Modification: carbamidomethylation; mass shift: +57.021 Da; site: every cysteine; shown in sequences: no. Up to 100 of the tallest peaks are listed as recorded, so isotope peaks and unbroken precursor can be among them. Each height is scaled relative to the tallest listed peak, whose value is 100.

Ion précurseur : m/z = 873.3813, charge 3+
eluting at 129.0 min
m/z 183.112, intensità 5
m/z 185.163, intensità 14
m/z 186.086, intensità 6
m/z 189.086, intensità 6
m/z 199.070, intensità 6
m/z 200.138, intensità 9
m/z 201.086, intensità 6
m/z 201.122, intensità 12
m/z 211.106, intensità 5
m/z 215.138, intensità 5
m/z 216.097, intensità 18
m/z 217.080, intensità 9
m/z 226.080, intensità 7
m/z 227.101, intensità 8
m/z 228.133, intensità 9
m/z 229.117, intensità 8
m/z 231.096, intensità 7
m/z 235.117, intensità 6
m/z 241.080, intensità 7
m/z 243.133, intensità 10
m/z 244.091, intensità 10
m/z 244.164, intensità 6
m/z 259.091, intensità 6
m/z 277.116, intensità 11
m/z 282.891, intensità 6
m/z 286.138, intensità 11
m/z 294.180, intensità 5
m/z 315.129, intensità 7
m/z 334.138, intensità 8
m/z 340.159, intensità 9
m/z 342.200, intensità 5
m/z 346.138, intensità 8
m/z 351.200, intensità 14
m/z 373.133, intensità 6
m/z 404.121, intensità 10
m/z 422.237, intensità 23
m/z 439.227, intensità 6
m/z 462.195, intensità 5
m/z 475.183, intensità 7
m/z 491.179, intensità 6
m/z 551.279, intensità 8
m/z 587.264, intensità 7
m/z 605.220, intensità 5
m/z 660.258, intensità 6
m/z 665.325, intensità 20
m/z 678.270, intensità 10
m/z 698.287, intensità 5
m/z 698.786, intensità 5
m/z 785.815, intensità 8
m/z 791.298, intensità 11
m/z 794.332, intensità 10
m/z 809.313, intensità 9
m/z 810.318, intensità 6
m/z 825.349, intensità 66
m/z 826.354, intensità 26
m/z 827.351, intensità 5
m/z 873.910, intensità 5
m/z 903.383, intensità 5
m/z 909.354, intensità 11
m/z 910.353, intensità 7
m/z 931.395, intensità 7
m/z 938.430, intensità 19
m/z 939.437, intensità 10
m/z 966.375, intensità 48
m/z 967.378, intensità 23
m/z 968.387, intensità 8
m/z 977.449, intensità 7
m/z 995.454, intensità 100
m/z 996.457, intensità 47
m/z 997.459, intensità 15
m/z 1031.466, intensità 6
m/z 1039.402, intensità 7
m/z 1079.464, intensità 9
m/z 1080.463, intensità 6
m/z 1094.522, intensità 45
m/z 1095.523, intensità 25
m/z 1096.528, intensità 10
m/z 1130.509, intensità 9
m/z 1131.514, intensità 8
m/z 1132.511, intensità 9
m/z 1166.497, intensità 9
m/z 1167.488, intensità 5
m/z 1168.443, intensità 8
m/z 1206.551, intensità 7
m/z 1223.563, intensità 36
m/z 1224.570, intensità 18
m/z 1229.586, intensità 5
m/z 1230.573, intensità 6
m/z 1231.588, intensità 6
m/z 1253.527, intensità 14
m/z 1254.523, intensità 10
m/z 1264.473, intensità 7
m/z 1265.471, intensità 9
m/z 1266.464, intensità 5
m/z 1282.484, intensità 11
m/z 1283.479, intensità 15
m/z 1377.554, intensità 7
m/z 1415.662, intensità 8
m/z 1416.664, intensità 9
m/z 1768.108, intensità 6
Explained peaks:
186.086	internal GQ
189.086	a2
199.070	b2-H2O
200.138	internal NI-CO
201.086	internal EA
201.122	internal EV-CO
211.106	internal EV-H2O
215.138	internal IE-CO
216.097	internal EN-CO
217.080	b2
226.080	internal EN-H2O
228.133	internal NI
229.117	internal EV
231.096	internal TE
241.080	internal EE-H2O
243.133	internal IE
244.091	internal EN
259.091	internal EE
277.116	internal FE
286.138	internal EVG
294.180	y2
315.129	internal EGQ
334.138	internal FEG
342.200	internal IEV
346.138	b3-H2O
351.200	y3
373.133	internal EEN
404.121	internal CNE
422.237	y4
462.195	internal FEGQ
475.183	b4-H2O
491.179	internal MTEE
551.279	y5
660.258	b6-H2O
665.325	y6
678.270	b6
791.298	b7-H2O
809.313	b7
810.318	b7 isotope
825.349	y7
826.354	y7 isotope
827.351	y7 2nd isotope
938.430	y8
939.437	y8 isotope
977.449	y9-H2O
995.454	y9
996.457	y9 isotope
997.459	y9 2nd isotope
1039.402	b9
1094.522	y10
1095.523	y10 isotope
1096.528	y10 2nd isotope
1168.443	b10
1206.551	y11-NH3
1223.563	y11
1224.570	y11 isotope
1264.473	b11-H2O
1265.471	b11-NH3
1266.464	b11-NH3 isotope
1282.484	b11
1283.479	b11 isotope
1377.554	b12-H2O
Proposed peptide: ESFEGQMTEENIEVGICNEAGFK
Confidence in the match: firm
Molecular formula: C110H168N28O42S2
Calculated monoisotopic mass: 2617.1312 Da
Mass error: -3.5 ppm
Backbone bonds with an ion: 16 of 22
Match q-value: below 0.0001
Residues the ladder does not order: E1-S2, F3-Q6, T8-E9, F22-K23

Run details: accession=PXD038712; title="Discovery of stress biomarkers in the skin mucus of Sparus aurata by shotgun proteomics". The sample material stems from Sparus aurata. Protease: trypsin. The instrument was Q Exactive.